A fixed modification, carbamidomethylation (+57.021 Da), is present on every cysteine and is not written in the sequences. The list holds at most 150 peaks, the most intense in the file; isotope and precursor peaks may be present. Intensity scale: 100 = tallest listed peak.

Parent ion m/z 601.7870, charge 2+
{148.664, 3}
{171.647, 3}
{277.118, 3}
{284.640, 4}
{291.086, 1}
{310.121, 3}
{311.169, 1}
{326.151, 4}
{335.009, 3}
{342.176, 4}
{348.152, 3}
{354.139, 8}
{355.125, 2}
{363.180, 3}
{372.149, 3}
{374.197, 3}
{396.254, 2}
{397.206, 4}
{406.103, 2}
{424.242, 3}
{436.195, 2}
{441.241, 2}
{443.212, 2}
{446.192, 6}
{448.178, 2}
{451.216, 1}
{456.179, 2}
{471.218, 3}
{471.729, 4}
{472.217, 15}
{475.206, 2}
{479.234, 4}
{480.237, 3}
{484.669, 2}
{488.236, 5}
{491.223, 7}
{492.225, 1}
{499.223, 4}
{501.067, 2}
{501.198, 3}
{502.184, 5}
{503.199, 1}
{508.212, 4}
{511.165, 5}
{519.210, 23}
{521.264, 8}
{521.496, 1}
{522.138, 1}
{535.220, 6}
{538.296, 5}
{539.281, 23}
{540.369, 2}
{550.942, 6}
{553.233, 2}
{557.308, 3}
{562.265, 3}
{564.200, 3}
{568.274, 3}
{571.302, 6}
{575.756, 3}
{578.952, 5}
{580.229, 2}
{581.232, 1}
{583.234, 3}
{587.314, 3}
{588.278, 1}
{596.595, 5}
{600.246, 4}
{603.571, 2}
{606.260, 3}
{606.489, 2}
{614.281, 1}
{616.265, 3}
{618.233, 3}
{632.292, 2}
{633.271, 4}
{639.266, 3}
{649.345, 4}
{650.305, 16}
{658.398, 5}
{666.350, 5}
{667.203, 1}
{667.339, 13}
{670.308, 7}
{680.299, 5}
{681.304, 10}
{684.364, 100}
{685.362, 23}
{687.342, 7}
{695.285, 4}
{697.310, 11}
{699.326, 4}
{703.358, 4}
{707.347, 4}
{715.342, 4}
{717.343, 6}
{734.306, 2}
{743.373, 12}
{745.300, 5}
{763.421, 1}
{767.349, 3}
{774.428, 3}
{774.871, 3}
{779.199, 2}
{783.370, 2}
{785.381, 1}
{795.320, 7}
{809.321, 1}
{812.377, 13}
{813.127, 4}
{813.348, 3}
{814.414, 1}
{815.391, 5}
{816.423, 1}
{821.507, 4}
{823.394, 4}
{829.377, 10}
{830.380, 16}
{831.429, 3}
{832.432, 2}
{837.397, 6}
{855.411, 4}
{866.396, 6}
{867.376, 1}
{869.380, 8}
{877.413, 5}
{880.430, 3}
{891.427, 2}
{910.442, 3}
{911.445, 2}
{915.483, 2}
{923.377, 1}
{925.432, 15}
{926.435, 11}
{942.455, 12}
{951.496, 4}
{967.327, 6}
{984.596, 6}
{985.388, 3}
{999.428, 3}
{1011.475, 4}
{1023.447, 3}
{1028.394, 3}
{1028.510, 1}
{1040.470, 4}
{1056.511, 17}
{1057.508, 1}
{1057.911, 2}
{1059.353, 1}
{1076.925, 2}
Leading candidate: EAGNFPVNLNQ (prob. 99%)
Modifications: none | Formula: C52H79N15O18 | Error: -11.1 ppm | Share of listed intensity explained: 39% | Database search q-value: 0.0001
Annotated peaks: 311.169: int PVN; 342.176: int NLN; 354.139: b(4)-H2O; 355.125: b(4)-NH3; 372.149: b(4); 374.197: y(3); 441.241: int VNLN; 471.218: y(4)-NH3; 488.236: y(4); 491.223: a(5); 492.225: a(5) iso1; 501.198: b(5)-H2O; 502.184: b(5)-NH3; 519.210: b(5); 538.296: int PVNLN; 587.314: y(5); 616.265: b(6); 667.339: y(6)-NH3; 684.364: y(6); 685.362: y(6) iso1; 687.342: a(7); 715.342: b(7); 814.414: y(7)-NH3; 829.377: b(8); 831.429: y(7); 832.432: y(7) iso1; 925.432: b(9)-NH3; 926.435: b(9)-NH3 iso1; 942.455: b(9); 1028.510: a(10); 1056.511: b(10); 1057.508: b(10) iso1

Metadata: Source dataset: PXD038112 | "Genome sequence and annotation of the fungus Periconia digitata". The sample comes from Periconia digitata. Proteolysis: trypsin. Acquired on timsTOF Pro.